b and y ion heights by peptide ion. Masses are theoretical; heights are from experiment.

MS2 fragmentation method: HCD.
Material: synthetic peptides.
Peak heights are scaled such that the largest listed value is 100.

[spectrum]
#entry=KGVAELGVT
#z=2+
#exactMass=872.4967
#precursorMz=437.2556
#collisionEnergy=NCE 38
120.0655 | 100% y1+ / 186.1237 | 5% b2+ / 219.1339 | 5% y2+ / 243.1396 | 2% b5++ / 276.1554 | 1% y3+
285.1921 | 10% b3+ / 299.6816 | 1% b6++ / 356.2292 | 11% b4+ / 485.2718 | 26% b5+ / 598.3559 | 5% b6+
655.3774 | 27% b7+ / 754.4457 | 3% b8+

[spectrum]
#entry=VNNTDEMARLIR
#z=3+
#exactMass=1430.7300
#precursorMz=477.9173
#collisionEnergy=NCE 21
175.1190 | 1% y1+ / 214.1186 | 18% b2+ / 279.1977 | 1% y4++ / 314.7163 | 1% y5++ / 328.1616 | 2% b3+
380.2365 | 2% y6++ / 429.2092 | 1% b4+ / 444.7578 | 5% y7++ / 502.2713 | 14% y8++ / 552.7952 | 22% y9++
609.8166 | 100% y10++ / 666.8381 | 76% y11++

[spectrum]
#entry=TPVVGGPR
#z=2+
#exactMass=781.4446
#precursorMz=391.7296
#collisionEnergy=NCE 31
175.1190 | 4% y1+ / 199.1077 | 21% b2+ / 243.1452 | 4% y5++ / 272.1717 | 2% y2+ / 292.6794 | 1% y6++
298.1761 | 18% b3+ / 329.1932 | 6% y3+ / 341.2057 | 54% y7++ / 386.2146 | 60% y4+ / 397.2445 | 3% b4+
485.2831 | 100% y5+ / 584.3515 | 60% y6+ / 681.4042 | 13% y7+

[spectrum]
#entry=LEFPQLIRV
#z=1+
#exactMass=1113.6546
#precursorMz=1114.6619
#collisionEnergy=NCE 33
243.1339 | 14% b2+ / 390.2024 | 8% b3+ / 500.3555 | 9% y4+ / 615.3137 | 15% b5+ / 725.4669 | 16% y6+
728.3978 | 20% b6+ / 841.4818 | 9% b7+ / 872.5353 | 100% y7+ / 997.5829 | 14% b8+